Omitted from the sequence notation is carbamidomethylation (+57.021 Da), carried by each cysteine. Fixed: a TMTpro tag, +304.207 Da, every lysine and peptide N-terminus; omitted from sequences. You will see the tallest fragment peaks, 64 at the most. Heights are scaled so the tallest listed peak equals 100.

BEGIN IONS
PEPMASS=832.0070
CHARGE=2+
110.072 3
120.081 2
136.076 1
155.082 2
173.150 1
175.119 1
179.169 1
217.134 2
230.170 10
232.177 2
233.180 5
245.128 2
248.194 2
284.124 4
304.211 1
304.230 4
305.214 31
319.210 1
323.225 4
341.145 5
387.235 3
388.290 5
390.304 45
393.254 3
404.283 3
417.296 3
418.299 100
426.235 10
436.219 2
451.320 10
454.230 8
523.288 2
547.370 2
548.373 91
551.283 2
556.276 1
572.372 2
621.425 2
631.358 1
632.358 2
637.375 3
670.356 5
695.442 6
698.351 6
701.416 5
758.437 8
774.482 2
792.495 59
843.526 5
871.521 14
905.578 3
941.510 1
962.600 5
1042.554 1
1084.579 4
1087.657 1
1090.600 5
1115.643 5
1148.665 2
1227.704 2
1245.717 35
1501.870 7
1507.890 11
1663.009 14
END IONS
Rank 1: IPGEGLPFPK
Confidence in the match: 99%
Theoretical neutral mass: 1662.0002 Da
Precursor mass error: -0.4 ppm
Cleavages seen: 9 of 9
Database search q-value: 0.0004
Source protein: DnaJ homolog subfamily B member 1 (DNAJB1, A0A9F2R0J0)
Position in protein: 292-301
Organism: Python bivittatus
Stretches of unproven order: none
Assignments:
b1	418.299
y2	548.373
y4	792.495
a1	390.304
y9	1245.717
intact tag	305.214
b6	871.521
prec	1663.009
y1	451.320
b5	758.437
int PGEGL	454.230
y3	695.442
int PGEG	341.145
b8	1115.643
a6	843.526
y6	962.600
b4	701.416
int PGE	284.124
y5	905.578
int PGEGLP	551.283
int PF	245.128
imm(F)	120.081
b3	572.372
int PF-CO	217.134
y9-H2O	1227.704
y8	1148.665
int PG	155.082
y4-H2O	774.482

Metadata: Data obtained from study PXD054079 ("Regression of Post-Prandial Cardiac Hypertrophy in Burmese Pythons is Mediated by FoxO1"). Organism(s): Python bivittatus. The sample: material: heart ventricle tissue; mixed: pooled feeding timepoints (TMT multiplex). The proteins were cleaved with trypsin. Data were collected on Q Exactive HF-X. The software merged each recognised isotope cluster into one peak at charge 1.